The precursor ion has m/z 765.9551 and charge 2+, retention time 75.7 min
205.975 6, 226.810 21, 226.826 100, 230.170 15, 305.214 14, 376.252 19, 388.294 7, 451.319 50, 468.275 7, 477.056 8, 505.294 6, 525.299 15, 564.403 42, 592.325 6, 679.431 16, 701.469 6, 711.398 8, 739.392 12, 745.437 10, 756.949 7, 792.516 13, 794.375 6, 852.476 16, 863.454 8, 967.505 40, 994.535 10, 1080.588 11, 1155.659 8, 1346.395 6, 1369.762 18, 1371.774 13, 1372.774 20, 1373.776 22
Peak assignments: tag ion at 305.21, b1 at 376.25, y1 at 451.32, b2 at 505.29, y2 at 564.40, b3 at 592.33, y3 at 679.43, a4 at 711.40, b4 at 739.39, precursor-H2O 2+ at 756.95, y4 at 792.52, b5 at 852.48, b6 at 967.51, b7 at 1080.59, y7 at 1155.66
Rank 1: [TMTpro]-AESFIDLK[TMTpro]
ID confidence: 99%
Monoisotopic mass: 1529.8950 Da | Backbone bonds with an ion: 7 of 7 | Protein: Phosphohistidine phosphatase (sixA, Q6MP54) | Location: 128-135 | Protein's organism: Bdellovibrio bacteriovorus | Neutral mass: 1529.896 Da | Residues whose order the peaks leave open: none

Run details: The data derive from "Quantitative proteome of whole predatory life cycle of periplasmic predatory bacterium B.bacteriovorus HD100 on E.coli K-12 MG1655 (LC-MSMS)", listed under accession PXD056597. The biological source of the sample is Bdellovibrio bacteriovorus HD100. Sample details: strain: HD100 and K-12 MG1655; material: cell pellet; genotype: wild type; medium: Ca/HEPES buffer. Enzyme: trypsin. Spectra were acquired on Orbitrap Fusion Lumos.